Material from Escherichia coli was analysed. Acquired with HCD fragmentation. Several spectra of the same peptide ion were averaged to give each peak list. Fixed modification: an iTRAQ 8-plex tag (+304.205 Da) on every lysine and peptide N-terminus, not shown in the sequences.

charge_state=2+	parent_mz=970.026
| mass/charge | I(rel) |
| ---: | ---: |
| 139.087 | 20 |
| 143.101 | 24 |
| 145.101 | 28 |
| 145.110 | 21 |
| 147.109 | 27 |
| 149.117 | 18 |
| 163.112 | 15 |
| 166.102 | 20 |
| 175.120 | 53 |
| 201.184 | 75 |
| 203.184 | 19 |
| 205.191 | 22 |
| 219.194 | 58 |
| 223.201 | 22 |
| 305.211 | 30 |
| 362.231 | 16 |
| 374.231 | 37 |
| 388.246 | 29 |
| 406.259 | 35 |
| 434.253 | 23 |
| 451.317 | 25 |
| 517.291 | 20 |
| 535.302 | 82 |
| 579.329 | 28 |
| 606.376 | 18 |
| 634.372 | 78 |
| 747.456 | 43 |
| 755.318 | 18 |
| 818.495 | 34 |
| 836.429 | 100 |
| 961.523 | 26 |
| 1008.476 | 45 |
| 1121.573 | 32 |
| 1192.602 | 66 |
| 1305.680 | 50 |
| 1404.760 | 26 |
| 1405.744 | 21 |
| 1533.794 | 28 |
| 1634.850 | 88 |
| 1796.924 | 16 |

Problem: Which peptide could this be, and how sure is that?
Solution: TEVIALGDAGEQLYR 0.99

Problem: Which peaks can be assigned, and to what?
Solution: 836.429: y7+, 535.302: b2+, 634.372: b3+, 1192.602: y11+, 175.120: y1+, 1305.680: y12+, 1008.476: y9+, 747.456: b4+, 406.259: b1+, 818.495: b5+, 1121.573: y10+, 305.211: cleaved tag, 1533.794: y14+, 579.329: y4+, 961.523: p-NH3++, 1404.760: y13+, 1405.744: y13+ M+1, 517.291: b2-H2O+, 606.376: a3+

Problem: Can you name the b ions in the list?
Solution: b1, b2, b3, b4 and b5.

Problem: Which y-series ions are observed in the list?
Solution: y1, y4, y7, y9, y10, y11, y12, y13 and y14.

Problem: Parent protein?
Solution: Fructokinase (mak, P23917), residues 12 to 26.